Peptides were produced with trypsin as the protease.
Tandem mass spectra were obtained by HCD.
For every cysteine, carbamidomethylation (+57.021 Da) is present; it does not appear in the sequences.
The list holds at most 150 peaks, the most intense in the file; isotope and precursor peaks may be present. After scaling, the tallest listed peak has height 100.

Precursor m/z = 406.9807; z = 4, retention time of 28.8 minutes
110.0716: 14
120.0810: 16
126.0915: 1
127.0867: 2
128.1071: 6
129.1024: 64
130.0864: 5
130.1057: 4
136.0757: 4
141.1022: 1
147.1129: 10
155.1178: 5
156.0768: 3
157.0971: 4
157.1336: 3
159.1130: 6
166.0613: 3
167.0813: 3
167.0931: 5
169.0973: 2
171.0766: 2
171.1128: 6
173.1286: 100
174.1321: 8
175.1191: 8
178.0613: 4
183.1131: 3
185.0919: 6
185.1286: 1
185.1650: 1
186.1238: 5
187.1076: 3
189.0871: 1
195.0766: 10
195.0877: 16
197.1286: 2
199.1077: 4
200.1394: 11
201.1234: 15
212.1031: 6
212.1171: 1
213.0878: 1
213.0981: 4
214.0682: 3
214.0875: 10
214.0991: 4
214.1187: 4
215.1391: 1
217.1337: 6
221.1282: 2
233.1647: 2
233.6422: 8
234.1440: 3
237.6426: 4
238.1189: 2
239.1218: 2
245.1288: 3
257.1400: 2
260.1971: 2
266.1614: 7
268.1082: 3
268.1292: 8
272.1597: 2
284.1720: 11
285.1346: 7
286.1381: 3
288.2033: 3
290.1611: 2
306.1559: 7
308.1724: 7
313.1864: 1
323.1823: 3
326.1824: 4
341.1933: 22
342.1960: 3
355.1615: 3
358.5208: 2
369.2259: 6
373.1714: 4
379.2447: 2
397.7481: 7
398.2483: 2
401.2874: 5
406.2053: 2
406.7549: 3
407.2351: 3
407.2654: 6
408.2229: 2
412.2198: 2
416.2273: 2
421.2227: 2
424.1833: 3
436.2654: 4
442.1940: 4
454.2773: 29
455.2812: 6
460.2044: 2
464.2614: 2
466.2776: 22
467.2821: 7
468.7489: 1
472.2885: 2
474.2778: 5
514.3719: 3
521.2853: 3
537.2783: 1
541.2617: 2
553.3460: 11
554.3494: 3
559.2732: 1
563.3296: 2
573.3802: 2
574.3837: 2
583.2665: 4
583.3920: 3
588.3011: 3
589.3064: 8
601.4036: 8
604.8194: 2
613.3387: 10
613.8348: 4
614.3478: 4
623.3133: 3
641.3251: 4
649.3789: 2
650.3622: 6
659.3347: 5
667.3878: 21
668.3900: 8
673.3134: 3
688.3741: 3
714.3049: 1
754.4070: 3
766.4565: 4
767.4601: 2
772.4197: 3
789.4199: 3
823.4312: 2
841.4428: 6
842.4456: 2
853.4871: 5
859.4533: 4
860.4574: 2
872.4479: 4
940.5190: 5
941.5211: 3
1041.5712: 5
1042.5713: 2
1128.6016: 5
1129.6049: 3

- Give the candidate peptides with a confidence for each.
  * SLAKPSTSSVNVLGHK | very strong

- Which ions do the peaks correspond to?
  147.1129 [y1], 284.1720 [y2], 341.1933 [y3], 454.2773 [y4], 553.3460 [y5], 667.3878 [y6], 766.4565 [y7], 853.4871 [y8], 940.5190 [y9], 1041.5712 [y10], 521.2853 [y10^2], 1128.6016 [y11], 201.1234 [b2], 272.1597 [b3], 772.4197 [b8], 859.4533 [b9], 129.1024 [y1-H2O], 130.0864 [y1-NH3], 266.1614 [y2-H2O], 323.1823 [y3-H2O], 436.2654 [y4-H2O], 650.3622 [y6-NH3], 604.8194 [y12-NH3^2], 183.1131 [b2-H2O], 754.4070 [b8-H2O], 841.4428 [b9-H2O], 421.2227 [b9-H2O^2], 173.1286 [a2], 157.0971 [PS-CO internal], 157.1336 [LA-CO internal], 159.1130 [SV-CO internal], 167.0813 [PS-H2O internal], 167.0931 [GH-CO internal], 169.0973 [SV-H2O internal], 171.0766 [ST-H2O internal], 171.1128 [LG internal], 185.0919 [PS internal], 185.1286 [LA internal], 186.1238 [VN-CO internal], 187.1076 [SV internal], 189.0871 [ST internal], 195.0877 [GH internal], 200.1394 [AK internal], 214.1187 [VN internal], 268.1292 [PST-H2O internal], 286.1381 [PST internal], 308.1724 [LGH internal], 313.1864 [KPS internal], 373.1714 [PSTS internal], 460.2044 [PSTSS internal], 559.2732 [PSTSSV internal], 110.0716 [imm(H)], 130.1057 [y1-H2O iso1], 174.1321 [a2 iso1], 342.1960 [y3 iso1], 455.2812 [y4 iso1], 554.3494 [y5 iso1], 668.3900 [y6 iso1], 767.4601 [y7 iso1], 842.4456 [b9-H2O iso1], 860.4574 [b9 iso1], 941.5211 [y9 iso1], 1042.5713 [y10 iso1], 1129.6049 [y11 iso1]

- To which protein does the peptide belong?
  A-kinase anchor protein 11 (AKAP11, Q9UKA4, Homo sapiens), residues 244 to 259.

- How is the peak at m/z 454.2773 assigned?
  m/z 454.2773 is y4: the last 4 residues (LGHK), charge 1+.